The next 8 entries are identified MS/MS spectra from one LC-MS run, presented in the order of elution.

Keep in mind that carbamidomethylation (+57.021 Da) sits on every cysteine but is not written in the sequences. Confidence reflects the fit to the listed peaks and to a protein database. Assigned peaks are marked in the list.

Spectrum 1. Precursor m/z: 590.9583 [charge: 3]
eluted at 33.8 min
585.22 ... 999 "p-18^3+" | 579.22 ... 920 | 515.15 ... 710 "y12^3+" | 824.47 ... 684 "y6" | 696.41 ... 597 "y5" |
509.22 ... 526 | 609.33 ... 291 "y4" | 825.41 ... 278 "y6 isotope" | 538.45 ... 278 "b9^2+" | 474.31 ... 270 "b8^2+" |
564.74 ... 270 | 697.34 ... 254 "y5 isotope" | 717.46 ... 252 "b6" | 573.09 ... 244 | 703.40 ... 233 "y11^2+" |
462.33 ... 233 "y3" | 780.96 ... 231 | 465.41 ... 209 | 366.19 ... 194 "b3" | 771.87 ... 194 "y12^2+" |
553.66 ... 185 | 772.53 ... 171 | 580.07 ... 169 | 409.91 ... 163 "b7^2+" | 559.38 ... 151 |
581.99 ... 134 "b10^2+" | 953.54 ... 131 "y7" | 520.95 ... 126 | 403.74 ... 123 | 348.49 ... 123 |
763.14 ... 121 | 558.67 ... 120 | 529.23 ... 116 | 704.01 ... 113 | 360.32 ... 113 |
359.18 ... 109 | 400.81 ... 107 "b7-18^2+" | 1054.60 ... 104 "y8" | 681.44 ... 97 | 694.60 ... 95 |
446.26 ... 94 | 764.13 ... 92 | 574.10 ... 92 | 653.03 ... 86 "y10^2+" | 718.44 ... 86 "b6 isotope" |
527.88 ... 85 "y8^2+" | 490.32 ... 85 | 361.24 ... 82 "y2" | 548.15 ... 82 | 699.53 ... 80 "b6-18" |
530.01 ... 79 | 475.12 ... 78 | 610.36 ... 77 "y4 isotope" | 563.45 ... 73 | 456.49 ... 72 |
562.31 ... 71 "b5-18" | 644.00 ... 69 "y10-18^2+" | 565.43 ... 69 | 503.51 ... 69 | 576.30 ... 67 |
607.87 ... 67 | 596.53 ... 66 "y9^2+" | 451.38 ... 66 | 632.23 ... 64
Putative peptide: LDHTIHTEQSFTWR (99%)
Molecular formula: C79H115N23O24; Bonds covered: 11 of 13; Neutral mass: 1769.853 Da

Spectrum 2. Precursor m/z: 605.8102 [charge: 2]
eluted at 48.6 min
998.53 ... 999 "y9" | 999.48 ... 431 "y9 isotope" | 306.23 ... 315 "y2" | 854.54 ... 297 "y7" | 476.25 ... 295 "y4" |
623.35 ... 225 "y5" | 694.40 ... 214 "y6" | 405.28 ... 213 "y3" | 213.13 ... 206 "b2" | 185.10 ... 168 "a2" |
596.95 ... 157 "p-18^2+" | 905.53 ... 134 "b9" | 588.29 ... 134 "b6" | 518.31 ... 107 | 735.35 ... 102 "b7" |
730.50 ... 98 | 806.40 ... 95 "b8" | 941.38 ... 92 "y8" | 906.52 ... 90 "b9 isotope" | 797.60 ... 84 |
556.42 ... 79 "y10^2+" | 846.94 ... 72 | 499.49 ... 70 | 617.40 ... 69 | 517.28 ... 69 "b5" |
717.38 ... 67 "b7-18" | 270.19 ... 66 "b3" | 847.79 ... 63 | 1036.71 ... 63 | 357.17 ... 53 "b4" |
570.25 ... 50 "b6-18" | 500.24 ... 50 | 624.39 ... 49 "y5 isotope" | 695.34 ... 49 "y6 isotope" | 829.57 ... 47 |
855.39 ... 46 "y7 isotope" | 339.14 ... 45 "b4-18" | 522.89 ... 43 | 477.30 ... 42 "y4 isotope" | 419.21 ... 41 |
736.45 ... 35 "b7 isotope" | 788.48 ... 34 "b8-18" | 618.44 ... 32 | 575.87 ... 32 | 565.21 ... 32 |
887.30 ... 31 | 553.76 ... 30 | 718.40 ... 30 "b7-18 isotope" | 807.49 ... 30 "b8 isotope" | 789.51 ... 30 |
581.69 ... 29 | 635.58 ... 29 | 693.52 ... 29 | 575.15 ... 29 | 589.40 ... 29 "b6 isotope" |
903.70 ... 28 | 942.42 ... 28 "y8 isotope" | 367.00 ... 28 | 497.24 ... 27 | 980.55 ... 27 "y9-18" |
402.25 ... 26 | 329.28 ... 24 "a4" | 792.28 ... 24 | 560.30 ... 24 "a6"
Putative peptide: VLGSCAFAVMR (99%)
Molecular formula: C52H87N15O14S2; Bonds covered: 9 of 10; Neutral mass: 1209.606 Da

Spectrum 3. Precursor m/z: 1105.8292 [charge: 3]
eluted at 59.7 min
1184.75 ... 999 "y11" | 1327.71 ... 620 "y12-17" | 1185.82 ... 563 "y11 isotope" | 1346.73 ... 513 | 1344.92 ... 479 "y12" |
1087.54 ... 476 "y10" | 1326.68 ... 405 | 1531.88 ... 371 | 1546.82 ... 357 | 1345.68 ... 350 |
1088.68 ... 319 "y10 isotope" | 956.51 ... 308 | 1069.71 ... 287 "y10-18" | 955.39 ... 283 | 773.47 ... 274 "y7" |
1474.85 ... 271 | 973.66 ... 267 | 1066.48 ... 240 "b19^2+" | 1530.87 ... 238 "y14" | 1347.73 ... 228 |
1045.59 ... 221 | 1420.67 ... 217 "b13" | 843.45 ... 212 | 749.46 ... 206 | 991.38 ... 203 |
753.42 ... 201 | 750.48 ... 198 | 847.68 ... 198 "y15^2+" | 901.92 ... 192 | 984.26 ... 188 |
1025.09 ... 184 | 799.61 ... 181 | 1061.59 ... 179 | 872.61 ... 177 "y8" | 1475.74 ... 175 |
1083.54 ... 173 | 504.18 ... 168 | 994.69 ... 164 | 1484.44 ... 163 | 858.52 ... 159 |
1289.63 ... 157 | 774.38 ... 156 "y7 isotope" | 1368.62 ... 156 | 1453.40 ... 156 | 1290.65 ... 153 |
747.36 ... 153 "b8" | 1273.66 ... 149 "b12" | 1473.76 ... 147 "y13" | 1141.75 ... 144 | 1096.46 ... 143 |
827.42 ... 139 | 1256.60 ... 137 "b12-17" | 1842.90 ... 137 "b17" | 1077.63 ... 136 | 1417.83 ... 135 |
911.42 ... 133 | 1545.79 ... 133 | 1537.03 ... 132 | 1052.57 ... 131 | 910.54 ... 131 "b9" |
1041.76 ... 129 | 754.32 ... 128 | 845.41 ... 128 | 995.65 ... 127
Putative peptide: SKTSGQASYSM(+15.99)EFDSYGECPTNVAEEIIAK (90%)
Molecular formula: C140H215N35O54S2; Bonds covered: 12 of 29; Neutral mass: 3314.466 Da

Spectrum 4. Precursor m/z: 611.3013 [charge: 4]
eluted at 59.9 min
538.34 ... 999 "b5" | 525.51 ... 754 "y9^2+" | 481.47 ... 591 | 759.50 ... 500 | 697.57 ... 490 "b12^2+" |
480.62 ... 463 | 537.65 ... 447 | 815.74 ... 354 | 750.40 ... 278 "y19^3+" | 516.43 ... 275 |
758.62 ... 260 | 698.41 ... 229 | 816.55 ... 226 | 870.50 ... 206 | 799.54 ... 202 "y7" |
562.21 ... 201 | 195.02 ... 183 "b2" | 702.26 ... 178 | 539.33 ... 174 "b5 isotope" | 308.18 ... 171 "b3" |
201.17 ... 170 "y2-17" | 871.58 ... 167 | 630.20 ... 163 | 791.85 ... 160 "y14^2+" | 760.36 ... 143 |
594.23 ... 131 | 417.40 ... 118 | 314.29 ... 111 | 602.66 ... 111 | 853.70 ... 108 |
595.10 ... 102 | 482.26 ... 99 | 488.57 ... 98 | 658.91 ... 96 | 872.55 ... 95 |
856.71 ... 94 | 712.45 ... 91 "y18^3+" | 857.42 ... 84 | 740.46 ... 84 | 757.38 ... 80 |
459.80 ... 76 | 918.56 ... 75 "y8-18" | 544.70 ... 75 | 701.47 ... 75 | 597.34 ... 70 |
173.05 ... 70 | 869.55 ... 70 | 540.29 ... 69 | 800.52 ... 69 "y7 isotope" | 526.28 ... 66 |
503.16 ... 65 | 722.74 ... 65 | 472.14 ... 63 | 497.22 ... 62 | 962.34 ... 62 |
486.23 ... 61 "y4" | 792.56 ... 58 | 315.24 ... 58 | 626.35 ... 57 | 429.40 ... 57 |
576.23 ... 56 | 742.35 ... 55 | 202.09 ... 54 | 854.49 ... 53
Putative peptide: GHIDDWHNFVGDIHTLVHMAK (99%)
Molecular formula: C110H160N32O30S; Bonds covered: 7 of 20; Neutral mass: 2441.176 Da

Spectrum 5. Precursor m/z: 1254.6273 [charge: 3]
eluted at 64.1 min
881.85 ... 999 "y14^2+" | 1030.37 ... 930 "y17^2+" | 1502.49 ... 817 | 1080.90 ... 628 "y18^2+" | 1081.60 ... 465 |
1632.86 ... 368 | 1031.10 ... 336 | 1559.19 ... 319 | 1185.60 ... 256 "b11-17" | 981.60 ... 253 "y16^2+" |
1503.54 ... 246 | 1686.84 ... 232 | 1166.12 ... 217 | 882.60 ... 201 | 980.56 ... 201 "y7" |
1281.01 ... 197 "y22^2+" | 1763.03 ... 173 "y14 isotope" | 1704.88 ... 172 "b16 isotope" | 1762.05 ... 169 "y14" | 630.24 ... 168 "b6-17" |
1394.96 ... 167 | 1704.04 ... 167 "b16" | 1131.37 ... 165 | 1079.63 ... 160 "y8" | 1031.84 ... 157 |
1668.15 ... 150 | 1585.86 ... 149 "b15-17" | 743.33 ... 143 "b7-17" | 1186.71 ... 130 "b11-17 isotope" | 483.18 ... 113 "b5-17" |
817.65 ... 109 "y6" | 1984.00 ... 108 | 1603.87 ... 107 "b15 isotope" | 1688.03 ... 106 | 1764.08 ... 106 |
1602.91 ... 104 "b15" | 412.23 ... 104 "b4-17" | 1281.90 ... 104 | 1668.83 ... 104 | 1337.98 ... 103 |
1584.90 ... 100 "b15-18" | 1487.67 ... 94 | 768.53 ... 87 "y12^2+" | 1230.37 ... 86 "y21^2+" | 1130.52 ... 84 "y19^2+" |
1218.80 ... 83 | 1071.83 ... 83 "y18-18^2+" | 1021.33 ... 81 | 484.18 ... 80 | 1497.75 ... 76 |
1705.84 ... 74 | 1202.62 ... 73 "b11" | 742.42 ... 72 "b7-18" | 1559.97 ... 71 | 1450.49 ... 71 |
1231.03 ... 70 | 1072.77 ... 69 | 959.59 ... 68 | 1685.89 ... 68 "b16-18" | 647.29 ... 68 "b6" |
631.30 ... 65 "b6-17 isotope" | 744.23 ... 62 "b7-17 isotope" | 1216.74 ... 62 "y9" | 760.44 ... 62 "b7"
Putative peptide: QDNAAFLSQNITEAVTPTVPEGYVHVYHQYTIR (90%)
Molecular formula: C169H253N45O53; Bonds covered: 14 of 32; Neutral mass: 3760.860 Da

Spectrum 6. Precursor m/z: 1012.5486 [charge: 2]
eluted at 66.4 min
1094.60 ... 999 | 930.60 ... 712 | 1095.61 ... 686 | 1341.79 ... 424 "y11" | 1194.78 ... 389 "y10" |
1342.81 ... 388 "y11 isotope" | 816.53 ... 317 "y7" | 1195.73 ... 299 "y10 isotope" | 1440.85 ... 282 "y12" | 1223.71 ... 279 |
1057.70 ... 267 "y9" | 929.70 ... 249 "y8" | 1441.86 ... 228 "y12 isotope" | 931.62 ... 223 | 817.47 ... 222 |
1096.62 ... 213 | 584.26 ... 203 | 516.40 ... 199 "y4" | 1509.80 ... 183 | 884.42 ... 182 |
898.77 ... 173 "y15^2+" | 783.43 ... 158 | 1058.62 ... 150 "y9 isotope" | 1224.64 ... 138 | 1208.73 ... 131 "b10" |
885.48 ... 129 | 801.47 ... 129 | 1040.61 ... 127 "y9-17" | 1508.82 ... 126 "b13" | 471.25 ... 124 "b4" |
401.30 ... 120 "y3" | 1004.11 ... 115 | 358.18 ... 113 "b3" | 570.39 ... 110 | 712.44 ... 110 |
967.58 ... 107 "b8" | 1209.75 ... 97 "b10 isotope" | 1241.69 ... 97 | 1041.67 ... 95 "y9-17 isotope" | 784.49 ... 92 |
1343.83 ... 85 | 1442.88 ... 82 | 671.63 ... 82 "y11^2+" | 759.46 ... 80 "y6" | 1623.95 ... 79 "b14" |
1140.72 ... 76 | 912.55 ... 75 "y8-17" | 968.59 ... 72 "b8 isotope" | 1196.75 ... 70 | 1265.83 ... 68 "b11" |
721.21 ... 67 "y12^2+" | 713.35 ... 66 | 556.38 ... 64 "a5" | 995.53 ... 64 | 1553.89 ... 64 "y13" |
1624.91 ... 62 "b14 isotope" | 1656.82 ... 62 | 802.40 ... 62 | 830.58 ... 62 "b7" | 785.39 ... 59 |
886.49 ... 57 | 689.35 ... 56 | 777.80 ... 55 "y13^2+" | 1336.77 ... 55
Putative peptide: LDEIIVFHQLGQDDILR (99%)
Molecular formula: C91H146N24O28; Bonds covered: 12 of 16; Neutral mass: 2023.083 Da

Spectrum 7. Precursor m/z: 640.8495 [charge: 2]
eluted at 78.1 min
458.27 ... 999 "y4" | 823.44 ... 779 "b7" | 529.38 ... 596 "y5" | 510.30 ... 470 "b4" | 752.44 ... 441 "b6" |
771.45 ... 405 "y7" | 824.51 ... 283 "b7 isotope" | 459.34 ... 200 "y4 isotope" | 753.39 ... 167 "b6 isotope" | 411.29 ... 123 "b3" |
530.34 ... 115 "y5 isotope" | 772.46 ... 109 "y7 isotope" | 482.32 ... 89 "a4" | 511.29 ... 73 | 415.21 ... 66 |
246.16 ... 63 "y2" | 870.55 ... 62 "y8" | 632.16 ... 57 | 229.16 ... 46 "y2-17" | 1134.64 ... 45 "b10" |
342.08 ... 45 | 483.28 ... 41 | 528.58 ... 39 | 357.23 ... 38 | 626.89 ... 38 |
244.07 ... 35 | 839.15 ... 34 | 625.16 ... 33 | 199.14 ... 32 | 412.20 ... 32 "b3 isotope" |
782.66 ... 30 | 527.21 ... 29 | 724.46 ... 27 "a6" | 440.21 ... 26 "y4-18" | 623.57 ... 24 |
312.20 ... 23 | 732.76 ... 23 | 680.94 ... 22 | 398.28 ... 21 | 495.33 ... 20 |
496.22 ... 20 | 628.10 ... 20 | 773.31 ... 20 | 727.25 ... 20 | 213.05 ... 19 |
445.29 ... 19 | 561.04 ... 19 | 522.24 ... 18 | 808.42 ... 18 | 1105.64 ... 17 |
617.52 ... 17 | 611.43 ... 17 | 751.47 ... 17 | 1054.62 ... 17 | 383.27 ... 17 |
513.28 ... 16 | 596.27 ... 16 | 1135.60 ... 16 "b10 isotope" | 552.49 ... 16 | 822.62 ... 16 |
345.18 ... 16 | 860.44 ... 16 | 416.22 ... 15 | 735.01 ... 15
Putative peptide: (-17.03)-QLWVELAPDVK (99%)
Molecular formula: C61H93N13O17; Bonds covered: 6 of 10; Neutral mass: 1279.684 Da

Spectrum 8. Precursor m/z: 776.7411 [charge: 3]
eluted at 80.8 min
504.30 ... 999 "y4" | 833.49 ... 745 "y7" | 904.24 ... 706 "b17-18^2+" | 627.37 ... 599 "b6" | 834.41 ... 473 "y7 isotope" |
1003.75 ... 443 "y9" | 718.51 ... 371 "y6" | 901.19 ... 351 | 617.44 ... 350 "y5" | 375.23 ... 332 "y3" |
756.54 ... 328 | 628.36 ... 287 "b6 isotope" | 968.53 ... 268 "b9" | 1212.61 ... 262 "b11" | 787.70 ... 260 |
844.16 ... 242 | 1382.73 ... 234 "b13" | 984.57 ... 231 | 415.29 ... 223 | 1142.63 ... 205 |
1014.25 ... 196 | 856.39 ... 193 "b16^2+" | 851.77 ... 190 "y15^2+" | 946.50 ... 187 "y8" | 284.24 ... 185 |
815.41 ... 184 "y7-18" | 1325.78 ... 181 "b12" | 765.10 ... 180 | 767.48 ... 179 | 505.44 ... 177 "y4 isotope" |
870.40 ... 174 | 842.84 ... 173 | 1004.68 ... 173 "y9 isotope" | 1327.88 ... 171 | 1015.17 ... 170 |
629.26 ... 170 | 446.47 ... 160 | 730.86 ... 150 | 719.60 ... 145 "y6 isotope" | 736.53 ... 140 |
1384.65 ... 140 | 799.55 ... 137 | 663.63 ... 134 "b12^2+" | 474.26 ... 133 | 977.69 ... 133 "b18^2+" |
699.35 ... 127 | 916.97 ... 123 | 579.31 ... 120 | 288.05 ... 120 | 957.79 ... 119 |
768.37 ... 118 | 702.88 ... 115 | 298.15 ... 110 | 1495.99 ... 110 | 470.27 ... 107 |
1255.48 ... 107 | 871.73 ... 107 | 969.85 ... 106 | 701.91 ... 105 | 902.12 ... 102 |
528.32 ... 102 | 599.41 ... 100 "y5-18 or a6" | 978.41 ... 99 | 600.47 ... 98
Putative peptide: IVDGLEPLMDELGIDTLESLR (99%)
Molecular formula: C101H170N24O36S; Bonds covered: 10 of 20; Neutral mass: 2327.201 Da

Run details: This one is from Cutibacterium granulosum DSM 20700. The digestion used trypsin. MS2 spectra: CID, acquired on Orbitrap Fusion Lumos. Fragment masses are of low resolution, good to about 0.5 m/z.